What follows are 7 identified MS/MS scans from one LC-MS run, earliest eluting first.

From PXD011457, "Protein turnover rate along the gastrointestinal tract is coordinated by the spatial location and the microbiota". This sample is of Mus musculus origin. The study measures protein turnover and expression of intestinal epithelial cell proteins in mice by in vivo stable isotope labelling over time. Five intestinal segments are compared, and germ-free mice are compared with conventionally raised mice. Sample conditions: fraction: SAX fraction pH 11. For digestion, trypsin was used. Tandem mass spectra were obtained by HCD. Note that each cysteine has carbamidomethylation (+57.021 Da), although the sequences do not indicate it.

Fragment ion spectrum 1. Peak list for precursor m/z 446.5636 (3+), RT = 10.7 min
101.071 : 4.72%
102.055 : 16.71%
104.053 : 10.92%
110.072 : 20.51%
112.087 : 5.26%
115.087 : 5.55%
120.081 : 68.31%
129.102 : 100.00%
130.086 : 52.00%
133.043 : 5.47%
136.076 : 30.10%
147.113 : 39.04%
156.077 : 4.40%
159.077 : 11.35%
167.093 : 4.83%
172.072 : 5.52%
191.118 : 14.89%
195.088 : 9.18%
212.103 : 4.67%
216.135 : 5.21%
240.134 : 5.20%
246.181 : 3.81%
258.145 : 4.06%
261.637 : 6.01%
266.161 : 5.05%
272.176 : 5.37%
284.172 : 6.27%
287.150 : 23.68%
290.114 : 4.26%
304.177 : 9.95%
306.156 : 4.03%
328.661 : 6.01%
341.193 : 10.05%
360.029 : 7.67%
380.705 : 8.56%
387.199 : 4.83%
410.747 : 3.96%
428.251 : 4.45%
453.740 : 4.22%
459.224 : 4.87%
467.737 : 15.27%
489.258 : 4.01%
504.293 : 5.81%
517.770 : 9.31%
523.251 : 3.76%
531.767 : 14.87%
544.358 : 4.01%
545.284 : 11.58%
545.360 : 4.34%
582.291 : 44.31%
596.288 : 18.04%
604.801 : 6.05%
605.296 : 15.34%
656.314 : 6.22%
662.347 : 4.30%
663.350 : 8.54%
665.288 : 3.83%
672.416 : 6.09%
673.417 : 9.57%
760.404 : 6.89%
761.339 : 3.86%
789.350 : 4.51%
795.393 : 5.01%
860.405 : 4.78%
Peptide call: FRVTCNRAGEK, probability 99%
Modified residues: only the fixed ones
Backbone bonds with an ion: 6 of 10
Neutral mass: 1336.669 Da
Annotation:
102.06  Imm-E
112.09  Imm-R-17
120.08  Imm-F
129.10  y1-18
130.09  y1-17
133.04  Imm-C(cam)
147.11  y1
167.09  y3^2+
258.15  y2-18
287.15  b2-17
304.18  b2
459.22  b7-17^2+
467.74  b7^2+
504.29  b4
523.25  b9-17^2+
531.77  b9^2+
596.29  b10^2+
761.34  b6-17
Another precursor seems to contribute: SKGNYDEGFGHK/3 at m/z 446.87, with b2 216.14, y2 284.17, y3 341.19, b4 387.20, y5 545.28, b6 665.29, y7 789.35

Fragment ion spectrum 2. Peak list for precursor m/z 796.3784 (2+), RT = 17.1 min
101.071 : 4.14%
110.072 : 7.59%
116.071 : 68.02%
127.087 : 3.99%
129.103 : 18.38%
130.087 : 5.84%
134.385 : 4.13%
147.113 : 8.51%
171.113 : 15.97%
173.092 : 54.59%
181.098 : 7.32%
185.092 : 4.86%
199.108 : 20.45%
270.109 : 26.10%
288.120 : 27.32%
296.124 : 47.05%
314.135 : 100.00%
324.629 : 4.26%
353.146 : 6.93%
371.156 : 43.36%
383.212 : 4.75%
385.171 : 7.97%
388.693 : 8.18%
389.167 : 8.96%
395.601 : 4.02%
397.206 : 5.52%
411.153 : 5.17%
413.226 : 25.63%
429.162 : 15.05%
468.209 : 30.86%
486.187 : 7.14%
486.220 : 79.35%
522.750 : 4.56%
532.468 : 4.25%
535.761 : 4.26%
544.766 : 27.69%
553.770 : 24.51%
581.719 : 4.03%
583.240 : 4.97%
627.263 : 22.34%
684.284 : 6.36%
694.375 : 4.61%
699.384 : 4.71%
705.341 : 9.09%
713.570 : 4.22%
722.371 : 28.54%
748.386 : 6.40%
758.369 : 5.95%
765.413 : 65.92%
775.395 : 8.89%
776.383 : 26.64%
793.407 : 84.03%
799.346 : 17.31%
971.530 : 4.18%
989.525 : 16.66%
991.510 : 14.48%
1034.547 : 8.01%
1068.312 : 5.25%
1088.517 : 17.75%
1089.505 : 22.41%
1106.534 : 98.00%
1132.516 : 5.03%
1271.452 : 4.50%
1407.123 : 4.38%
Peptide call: QQRHTAAPTDPTDGP, probability 99%
Modified residues: none
Backbone bonds with an ion: 9 of 14
Neutral mass: 1590.742 Da
Annotation:
101.07  a1
110.07  Imm-H
116.07  y1
171.11  internal PT-28
173.09  y2
181.10  internal PT-18
199.11  internal PT
270.11  y3-18
288.12  y3
296.12  internal PTD-18
314.14  internal PTD
371.16  y4-18
385.17  internal APTD
388.69  b7-17^2+
389.17  y4
397.21  b7^2+
413.23  b3
429.16  internal DPTD
468.21  y5-18
486.22  y5
544.77  b10-18^2+
553.77  b10^2+
583.24  y6-18
627.26  internal PTDPTD
684.28  y7-18
694.38  a6
705.34  b6-17
722.37  b6
765.41  a7
775.40  b7-18
776.38  b7-17
793.41  b7
799.35  y8
991.51  b9
1088.52  b10-18
1089.51  b10-17
1106.53  b10

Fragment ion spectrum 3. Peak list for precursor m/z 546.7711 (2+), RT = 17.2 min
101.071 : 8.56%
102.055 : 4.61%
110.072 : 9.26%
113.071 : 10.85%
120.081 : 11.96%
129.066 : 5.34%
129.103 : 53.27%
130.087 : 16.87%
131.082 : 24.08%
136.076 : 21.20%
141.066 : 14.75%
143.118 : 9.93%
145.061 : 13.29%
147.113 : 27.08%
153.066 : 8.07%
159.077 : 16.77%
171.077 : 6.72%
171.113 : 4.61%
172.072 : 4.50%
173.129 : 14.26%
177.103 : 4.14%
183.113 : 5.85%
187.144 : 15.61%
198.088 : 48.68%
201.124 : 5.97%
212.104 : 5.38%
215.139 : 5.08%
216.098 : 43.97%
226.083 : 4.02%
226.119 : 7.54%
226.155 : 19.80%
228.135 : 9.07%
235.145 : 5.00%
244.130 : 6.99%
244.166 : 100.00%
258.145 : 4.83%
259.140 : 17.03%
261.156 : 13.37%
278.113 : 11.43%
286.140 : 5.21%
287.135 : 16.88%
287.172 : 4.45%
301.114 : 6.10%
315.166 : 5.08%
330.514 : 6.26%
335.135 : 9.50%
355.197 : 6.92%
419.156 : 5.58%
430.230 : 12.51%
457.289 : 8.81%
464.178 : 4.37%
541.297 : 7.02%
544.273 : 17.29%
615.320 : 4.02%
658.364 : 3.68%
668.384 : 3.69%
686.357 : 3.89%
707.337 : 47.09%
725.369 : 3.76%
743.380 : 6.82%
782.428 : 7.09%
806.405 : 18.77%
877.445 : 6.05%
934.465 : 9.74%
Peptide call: ASGAVYNGEPK, probability 99%
Modified residues: none
Backbone bonds with an ion: 8 of 10
Neutral mass: 1091.528 Da
Annotation:
101.07  internal GA-28
102.06  Imm-E
129.07  internal GA
129.10  y1-18
130.09  y1-17
131.08  a2
136.08  Imm-Y
141.07  b2-18
143.12  internal AV-28
145.06  internal SG
147.11  y1
159.08  b2
171.11  internal AV
172.07  internal NG
198.09  b3-18
216.10  b3
226.16  y2-18
228.14  internal GAV
244.17  y2
259.14  a4
278.11  internal YN
287.14  b4
301.11  internal NGE
315.17  internal SGAV
335.14  internal YNG
355.20  y3-18
430.23  y4
464.18  internal YNGE
544.27  y5
707.34  y6
806.41  y7
877.45  y8
934.47  y9

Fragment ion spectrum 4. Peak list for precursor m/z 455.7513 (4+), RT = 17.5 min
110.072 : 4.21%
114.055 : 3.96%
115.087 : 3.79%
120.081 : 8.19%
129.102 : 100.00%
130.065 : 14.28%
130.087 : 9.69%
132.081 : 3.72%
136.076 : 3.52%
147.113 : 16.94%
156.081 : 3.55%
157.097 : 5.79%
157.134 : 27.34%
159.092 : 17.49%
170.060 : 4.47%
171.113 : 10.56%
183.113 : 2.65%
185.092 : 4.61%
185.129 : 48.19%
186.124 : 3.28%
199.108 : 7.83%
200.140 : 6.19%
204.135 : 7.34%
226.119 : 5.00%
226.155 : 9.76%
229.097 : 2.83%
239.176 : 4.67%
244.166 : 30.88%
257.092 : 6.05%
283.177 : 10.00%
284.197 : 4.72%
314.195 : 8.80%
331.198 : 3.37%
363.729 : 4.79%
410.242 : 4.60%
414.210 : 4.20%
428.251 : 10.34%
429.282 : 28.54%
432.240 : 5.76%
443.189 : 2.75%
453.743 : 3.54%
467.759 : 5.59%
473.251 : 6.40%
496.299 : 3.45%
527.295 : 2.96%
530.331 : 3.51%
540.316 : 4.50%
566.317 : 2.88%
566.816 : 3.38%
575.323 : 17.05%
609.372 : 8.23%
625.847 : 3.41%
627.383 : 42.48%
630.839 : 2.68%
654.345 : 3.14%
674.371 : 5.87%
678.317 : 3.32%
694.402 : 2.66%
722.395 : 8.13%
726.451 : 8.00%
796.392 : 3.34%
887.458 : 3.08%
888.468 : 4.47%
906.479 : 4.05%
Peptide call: AKWSPTPNRKPEPSPK, probability 99%
Modified residues: none
Backbone bonds with an ion: 9 of 15
Neutral mass: 1818.976 Da
Annotation:
129.10  y1-18
130.09  y1-17
147.11  y1
157.10  y3-18^2+
159.09  Imm-W
183.11  b2-17
200.14  b2
226.16  y2-18
244.17  y2
331.20  y3
410.24  y4-18
428.25  y4
473.25  b4
496.30  internal PNRK
566.32  y10-18^2+
566.82  y10-18^2+ iso1
575.32  y10^2+
625.85  y11^2+
654.35  y6
674.37  y12^2+
694.40  internal PTPNRK
722.40  internal PNRKPE

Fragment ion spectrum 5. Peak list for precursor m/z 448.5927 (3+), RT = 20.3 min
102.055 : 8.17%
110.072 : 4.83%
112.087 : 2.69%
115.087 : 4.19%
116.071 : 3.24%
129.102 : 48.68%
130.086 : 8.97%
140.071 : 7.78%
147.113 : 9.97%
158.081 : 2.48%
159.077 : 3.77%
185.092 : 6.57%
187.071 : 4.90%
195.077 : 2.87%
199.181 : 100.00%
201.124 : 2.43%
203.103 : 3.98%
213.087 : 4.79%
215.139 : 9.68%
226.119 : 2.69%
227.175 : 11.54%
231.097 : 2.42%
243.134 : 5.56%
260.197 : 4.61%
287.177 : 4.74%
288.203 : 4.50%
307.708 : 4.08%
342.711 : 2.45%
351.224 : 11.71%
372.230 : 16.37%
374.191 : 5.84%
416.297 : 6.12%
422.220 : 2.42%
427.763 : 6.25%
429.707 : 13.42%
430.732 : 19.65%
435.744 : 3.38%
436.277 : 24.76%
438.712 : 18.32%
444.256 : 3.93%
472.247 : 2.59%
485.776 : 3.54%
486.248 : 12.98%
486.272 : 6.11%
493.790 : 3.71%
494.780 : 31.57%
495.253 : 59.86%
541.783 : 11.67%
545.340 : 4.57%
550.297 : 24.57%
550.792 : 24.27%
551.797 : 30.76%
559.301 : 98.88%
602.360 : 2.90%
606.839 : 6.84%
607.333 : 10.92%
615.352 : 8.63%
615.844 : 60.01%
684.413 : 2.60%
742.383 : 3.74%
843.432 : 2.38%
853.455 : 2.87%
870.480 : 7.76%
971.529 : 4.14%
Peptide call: LIETGERERLK, probability 99%
Modified residues: none
Backbone bonds with an ion: 9 of 10
Neutral mass: 1342.756 Da
Annotation:
102.06  Imm-E
112.09  Imm-R-17
129.10  y1-18
130.09  y1-17
147.11  y1
159.08  internal TG
187.07  internal GE
199.18  a2
203.10  internal ET-28
213.09  internal ET-18
215.14  internal IE-28
227.18  b2
231.10  internal ET
243.13  internal IE
260.20  y2
342.71  y5-17^2+
351.22  y5^2+
416.30  y3
435.74  y7-17^2+
444.26  y7^2+
485.78  y8-18^2+
486.27  y8-17^2+
494.78  y8^2+
545.34  y4
550.30  y9-18^2+
550.79  y9-17^2+
559.30  y9^2+
606.84  y10-18^2+
607.33  y10-17^2+
615.84  y10^2+
684.41  y5-17
870.48  y7-17
971.53  y8-17

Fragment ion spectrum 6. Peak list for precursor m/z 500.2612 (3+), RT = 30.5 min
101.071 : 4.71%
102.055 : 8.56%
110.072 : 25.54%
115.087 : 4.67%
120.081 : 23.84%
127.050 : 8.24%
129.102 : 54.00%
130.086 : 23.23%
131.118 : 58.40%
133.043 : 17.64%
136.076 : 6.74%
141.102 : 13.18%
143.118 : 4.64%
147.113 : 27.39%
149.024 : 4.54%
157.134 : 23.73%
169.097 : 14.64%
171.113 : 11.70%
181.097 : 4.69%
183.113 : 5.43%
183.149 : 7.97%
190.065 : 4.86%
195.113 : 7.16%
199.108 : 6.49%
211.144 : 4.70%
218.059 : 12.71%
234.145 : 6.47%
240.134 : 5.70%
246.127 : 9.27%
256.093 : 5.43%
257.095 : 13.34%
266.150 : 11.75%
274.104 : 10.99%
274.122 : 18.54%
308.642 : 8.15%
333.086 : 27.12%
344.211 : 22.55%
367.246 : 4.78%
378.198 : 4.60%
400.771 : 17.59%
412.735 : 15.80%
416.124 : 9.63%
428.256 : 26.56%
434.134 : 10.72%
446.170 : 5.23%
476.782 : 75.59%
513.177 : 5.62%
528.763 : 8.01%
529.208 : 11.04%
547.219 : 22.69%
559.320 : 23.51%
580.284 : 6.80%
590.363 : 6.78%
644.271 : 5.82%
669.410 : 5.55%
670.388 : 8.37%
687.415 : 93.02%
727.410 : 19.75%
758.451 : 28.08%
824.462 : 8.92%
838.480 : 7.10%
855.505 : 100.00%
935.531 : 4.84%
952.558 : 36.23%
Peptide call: LCGDTPPAPIRSSK, probability 99%
Modified residues: only the fixed ones
Backbone bonds with an ion: 9 of 13
Neutral mass: 1497.762 Da
Annotation:
129.10  y1-18
130.09  y1-17
133.04  Imm-C(cam)
141.10  internal PA-28
147.11  y1
169.10  internal PA
171.11  internal TP-28
181.10  internal TP-18
183.15  internal PI-28
190.07  internal CG-28
195.11  internal PP
199.11  internal TP
211.14  internal PI
218.06  internal CG
234.15  y2
246.13  a2
256.09  internal GDT-18
266.15  internal PPA
274.10  internal GDT
274.12  b2
333.09  internal CGD
344.21  y6^2+
367.25  internal PIR
428.26  y8^2+
434.13  internal CGDT
446.17  b4
476.78  y9^2+
529.21  b5-18
547.22  b5
590.36  y5
644.27  b6
669.41  y6-18
670.39  y6-17
687.42  y6
758.45  y7
838.48  y8-17
855.51  y8
935.53  y9-17
952.56  y9

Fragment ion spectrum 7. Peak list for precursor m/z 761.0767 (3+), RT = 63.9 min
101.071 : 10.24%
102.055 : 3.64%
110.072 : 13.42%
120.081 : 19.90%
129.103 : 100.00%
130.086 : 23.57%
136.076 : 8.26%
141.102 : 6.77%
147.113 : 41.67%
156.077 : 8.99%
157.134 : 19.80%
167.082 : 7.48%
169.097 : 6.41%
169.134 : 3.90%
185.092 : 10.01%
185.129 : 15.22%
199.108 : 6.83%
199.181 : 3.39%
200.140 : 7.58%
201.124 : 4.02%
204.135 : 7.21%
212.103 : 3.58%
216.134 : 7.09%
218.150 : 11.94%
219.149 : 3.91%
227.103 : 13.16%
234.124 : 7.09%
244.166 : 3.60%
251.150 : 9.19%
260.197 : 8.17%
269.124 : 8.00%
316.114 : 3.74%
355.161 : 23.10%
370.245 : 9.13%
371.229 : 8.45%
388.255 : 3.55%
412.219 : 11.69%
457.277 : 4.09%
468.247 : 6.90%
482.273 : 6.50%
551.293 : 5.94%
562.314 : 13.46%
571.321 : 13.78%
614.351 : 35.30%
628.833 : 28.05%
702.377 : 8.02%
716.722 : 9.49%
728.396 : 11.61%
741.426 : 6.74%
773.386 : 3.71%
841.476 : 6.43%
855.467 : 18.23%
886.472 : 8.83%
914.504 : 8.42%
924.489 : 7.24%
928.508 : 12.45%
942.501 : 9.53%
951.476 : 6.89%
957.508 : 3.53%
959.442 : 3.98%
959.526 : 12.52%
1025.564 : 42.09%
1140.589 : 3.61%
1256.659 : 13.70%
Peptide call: LAISREANSKADPSLNPEQLK, probability 99%
Modified residues: none
Backbone bonds with an ion: 13 of 20
Neutral mass: 2280.208 Da
Annotation:
101.07  Imm-Q
102.06  Imm-E
129.10  y1-18
130.09  y1-17
147.11  y1
157.13  a2
167.08  internal PS-18
185.09  internal PS
185.13  b2
199.11  internal PE-28
200.14  internal KA
201.12  internal IS
212.10  internal NP
216.13  internal SK
227.10  internal PE
260.20  y2
355.16  internal PEQ
370.25  y3-18
371.23  y3-17
388.26  y3
412.22  internal KADP
468.25  internal PEQL
562.31  b11-18^2+
571.32  b11^2+
614.35  y5
628.83  b12^2+
728.40  y6
741.43  b7
841.48  y7
855.47  b8
914.50  a9
924.49  b9-18
928.51  y8
942.50  b9
1025.56  y9
1140.59  y10
1256.66  b12